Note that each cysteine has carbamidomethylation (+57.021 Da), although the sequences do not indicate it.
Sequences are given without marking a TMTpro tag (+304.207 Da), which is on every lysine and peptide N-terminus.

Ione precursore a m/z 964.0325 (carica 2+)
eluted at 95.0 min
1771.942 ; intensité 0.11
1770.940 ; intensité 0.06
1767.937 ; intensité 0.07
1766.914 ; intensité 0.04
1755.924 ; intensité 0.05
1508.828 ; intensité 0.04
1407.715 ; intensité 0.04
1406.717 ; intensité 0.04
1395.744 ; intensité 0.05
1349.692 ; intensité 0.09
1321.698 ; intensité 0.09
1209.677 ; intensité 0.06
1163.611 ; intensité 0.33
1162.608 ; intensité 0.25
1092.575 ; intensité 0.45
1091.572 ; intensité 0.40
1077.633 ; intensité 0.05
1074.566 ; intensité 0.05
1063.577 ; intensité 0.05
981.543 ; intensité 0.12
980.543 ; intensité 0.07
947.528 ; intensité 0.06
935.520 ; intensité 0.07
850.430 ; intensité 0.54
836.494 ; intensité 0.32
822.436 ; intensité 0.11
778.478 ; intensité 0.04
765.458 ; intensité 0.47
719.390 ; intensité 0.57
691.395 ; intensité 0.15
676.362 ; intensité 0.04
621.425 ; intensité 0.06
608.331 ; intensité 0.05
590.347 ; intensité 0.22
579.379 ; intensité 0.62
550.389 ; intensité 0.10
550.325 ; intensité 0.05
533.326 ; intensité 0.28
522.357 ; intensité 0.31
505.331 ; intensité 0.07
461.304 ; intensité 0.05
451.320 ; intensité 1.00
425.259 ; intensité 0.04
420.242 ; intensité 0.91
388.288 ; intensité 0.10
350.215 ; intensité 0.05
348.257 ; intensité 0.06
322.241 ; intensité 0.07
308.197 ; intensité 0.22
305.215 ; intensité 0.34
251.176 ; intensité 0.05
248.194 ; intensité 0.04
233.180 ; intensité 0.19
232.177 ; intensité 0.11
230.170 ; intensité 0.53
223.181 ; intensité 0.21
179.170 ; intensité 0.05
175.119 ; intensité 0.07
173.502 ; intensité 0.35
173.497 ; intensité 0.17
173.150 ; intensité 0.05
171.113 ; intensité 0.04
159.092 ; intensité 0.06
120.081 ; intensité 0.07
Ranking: {"DLGEMLQAWGAK": "very strong, 99%"}
Modifications: only the fixed ones; Formula: C74[13C]14H141N17[15N]4O24S; Monoisotopic mass: 1926.0530 Da; Backbone bonds with an ion: 10 of 11; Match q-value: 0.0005; Protein: Coiled-coil domain-containing protein 22 (Ccdc22, P86182); Protein positions: 271-282; Precursor neutral mass: 1926.050 Da; Order not fixed by the main ion series: L6-Q7
Fragment matches:
159.09 → imm W
171.11 → internal LG
305.22 → intact tag
420.24 → b1
451.32 → y1
505.33 → a2
522.36 → y2
533.33 → b2
579.38 → y3
590.35 → b3
691.40 → a4
719.39 → b4
765.46 → y4
822.44 → a5
836.49 → y5
850.43 → b5
947.53 → y6-NH3
1063.58 → a7
1077.63 → y7
1091.57 → b7
1092.58 → b7 M+1
1162.61 → b8
1163.61 → b8 M+1

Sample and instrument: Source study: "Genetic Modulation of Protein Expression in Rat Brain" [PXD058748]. The sample material stems from Rattus norvegicus. Sample conditions: material: whole brain. The protein sample was treated with trypsin for digestion. Recorded with HCD fragmentation (instrument: Orbitrap Fusion).